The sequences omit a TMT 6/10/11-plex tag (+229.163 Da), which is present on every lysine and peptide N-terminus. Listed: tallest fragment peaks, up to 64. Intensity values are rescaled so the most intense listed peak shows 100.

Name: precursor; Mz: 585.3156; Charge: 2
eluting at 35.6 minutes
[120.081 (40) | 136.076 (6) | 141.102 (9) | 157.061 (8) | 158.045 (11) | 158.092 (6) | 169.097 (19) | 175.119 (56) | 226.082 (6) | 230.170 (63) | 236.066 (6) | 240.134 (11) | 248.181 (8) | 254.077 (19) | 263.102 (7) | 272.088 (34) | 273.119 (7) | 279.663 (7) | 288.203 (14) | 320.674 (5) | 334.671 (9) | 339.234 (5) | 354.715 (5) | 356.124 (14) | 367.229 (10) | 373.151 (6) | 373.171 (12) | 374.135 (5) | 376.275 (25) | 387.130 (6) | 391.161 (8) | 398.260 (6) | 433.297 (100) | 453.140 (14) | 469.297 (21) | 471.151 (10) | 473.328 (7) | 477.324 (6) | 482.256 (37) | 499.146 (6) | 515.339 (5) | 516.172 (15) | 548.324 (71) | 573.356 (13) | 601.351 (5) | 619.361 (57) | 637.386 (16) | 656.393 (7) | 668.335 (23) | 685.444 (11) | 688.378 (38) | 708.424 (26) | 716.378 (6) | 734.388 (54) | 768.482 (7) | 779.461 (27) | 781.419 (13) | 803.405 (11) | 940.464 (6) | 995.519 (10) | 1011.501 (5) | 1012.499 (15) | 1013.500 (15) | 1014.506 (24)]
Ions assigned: 175.119 = y1 +R | 688.378 = y5 | 803.405 = y6 +D | 367.229 = b1 +H | 482.256 = b2 +D | 668.335 = b3 +W | 781.419 = b4 +I | 995.519 = b6 +VD | 158.092 = y1-NH3 | 273.119 = y2-NH3 | 339.234 = a1 | 230.170 = whole tag
What it could be:
  HDWIVDR: high
PTMs: only the fixed ones | Molecular formula: C50[13C]4H81N14[15N]O14 | Matched intensity: 25% | Cleavages seen: 5 of 6 | Protein match: Holocytochrome c-type synthase (Cchl, Q9VD55) | Residues: 205-211 | Organism: Drosophila melanogaster | Residues whose order the peaks leave open: V5-D6

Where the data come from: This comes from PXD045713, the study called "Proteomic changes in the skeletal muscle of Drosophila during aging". The sample material stems from Drosophila melanogaster. The sample: run type: fraction series; strain: w1118; material: thorax (skeletal muscle), male; mixed conditions: age 1 week and 8 weeks; fraction: 14. Digestion was done with trypsin. Run on Orbitrap Fusion, fragmented with HCD.